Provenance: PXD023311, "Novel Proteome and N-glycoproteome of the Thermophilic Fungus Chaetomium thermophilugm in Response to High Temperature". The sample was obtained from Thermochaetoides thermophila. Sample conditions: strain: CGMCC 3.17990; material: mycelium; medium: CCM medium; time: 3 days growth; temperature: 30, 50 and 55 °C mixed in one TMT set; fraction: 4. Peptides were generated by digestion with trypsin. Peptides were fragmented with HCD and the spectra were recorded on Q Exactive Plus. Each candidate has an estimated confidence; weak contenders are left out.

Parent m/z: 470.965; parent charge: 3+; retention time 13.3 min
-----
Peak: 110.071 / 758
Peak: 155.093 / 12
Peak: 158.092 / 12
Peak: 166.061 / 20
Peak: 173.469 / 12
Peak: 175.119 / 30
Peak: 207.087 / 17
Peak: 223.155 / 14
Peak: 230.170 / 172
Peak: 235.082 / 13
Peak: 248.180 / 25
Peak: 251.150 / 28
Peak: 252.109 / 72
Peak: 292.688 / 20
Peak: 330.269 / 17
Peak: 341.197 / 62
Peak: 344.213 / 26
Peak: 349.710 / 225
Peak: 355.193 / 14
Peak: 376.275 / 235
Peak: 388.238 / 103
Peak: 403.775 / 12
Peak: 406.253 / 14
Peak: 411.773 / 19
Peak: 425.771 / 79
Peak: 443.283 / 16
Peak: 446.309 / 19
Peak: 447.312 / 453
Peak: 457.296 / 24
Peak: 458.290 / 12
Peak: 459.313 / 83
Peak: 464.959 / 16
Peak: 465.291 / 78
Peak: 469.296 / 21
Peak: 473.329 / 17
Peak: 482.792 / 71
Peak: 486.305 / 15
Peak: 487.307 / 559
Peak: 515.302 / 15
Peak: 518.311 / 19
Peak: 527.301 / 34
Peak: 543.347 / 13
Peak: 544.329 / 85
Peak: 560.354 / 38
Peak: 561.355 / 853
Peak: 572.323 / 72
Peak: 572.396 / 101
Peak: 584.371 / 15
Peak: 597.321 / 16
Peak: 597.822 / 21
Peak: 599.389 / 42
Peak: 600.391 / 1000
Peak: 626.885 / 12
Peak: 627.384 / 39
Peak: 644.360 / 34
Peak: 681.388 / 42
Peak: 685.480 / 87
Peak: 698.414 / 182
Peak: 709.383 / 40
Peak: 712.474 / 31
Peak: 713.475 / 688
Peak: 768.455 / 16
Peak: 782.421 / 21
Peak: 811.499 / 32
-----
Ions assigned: imm(H) 110.07, internal-LH-CO 223.16, cleaved tag 230.17, internal-LH 251.15, internal-HN 252.11, y4-NH3++ 341.20, y4++ 349.71, y1 376.28, b2 388.24, y5++ 406.25, b6++ 425.77, y2 447.31, a3 459.31, precursor-H2O+++ 464.96, precursor-NH3+++ 465.29, b3-H2O 469.30, b7++ 482.79, b3 487.31, b8++ 518.31, y3-H2O 543.35, y3-NH3 544.33, y3 561.36, a4 572.40, b4 600.39, y4-NH3 681.39, a5 685.48, y4 698.41, b5 713.48, y5 811.50
Call: [TMT6plex]-GTVLLHNAK[TMT6plex] (99%)
Elemental formula: C58[13C]8H113N15[15N]2O16; Theoretical neutral mass: 1409.8760 Da; From protein: T-complex protein 1 subunit theta-like protein (CTHT_0026160, G0S6B5); Residues: 255-263; Protein's organism: Chaetomium thermophilum; Precursor neutral mass: 1409.873 Da; Residues the ladder does not order: G1-T2